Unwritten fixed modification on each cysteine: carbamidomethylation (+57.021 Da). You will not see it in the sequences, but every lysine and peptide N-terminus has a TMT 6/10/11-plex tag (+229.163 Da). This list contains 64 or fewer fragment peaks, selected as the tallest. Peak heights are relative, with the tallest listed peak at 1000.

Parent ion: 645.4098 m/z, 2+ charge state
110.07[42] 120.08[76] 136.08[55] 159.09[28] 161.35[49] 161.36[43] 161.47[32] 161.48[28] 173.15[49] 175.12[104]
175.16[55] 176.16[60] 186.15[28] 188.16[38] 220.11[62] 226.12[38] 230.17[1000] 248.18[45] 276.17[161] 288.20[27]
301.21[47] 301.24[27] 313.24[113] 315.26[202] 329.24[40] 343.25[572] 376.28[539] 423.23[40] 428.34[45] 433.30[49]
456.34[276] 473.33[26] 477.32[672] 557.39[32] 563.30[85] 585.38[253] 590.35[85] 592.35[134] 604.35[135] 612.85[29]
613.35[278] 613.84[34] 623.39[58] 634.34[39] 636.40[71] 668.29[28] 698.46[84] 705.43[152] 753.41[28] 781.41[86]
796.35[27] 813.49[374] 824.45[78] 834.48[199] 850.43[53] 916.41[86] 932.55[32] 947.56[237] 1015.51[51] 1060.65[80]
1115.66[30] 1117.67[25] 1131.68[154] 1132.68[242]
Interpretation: LIELDTK
Assignment confidence: very strong
Also possible: none in contention
Modifications: only the fixed ones | Intensity explained: 61% | Bond coverage: 6 of 6 | Protein: Glutamine--fructose-6-phosphate aminotransferase [isomerizing] (glmS, A0ABX6NHY8) | Residues: 51-57 | Species: Oceanidesulfovibrio marinus | Precursor neutral mass: 1288.805 Da
Labelled peaks:
376.28	y1
477.32	y2
592.35	y3
705.43	y4
834.48	y5
947.56	y6
343.25	b1
456.34	b2
585.38	b3
698.46	b4
813.49	b5
315.26	a1
428.34	a2
557.39	a3
636.40	parent-H2O++
230.17	intact tag

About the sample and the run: Material from Oceanidesulfovibrio marinus was analysed. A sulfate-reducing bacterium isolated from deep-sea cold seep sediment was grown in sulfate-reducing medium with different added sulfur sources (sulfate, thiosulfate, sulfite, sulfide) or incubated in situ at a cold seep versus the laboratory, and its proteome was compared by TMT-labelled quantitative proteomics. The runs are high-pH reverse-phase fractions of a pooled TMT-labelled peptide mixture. Sample conditions: run type: fraction series; strain: CS1; material: cells. Proteins were cut into peptides with trypsin. MS instrument: Q Exactive Plus | fragmentation: HCD.